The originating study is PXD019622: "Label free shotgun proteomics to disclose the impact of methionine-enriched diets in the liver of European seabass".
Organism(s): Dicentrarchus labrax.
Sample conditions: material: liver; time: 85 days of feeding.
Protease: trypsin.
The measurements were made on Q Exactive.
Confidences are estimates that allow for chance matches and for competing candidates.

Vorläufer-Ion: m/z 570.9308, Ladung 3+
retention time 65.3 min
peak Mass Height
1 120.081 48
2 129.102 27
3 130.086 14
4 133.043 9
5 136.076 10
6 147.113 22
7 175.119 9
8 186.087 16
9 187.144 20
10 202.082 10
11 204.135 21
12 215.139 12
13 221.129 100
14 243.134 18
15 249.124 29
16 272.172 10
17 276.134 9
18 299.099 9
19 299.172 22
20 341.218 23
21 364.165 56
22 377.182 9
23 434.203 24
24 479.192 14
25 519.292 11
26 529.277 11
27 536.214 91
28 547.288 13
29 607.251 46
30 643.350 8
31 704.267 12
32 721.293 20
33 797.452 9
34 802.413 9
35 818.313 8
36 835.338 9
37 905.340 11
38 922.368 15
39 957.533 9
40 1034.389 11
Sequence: TFQGILESNNAGDC[Carbamidomethyl]GK
Confidence: 99%
Other contenders: none close
Modifications: carbamidomethylation on C14
Formula: C70H111N21O27S
Precursor error: +1.6 ppm
Explained intensity: 87%
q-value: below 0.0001
Observed mass: 1709.771 Da
Ions assigned: 120.08 -> imm F; 129.10 -> y1-18; 130.09 -> y1-17; 133.04 -> imm C(cam); 147.11 -> y1; 186.09 -> internal QG; 202.08 -> internal SN; 204.14 -> y2; 215.14 -> internal LE-28; 221.13 -> a2; 243.13 -> internal LE; 249.12 -> b2; 276.13 -> internal FQ; 299.17 -> internal QGI; 364.17 -> y3; 377.18 -> b3; 434.20 -> b4; 479.19 -> y4; 519.29 -> a5; 529.28 -> b5-18; 536.21 -> y5; 547.29 -> b5; 607.25 -> y6; 643.35 -> b6-17; 704.27 -> y7-17; 721.29 -> y7; 818.31 -> y8-17; 835.34 -> y8; 905.34 -> y9-17; 922.37 -> y9; 1034.39 -> y10-17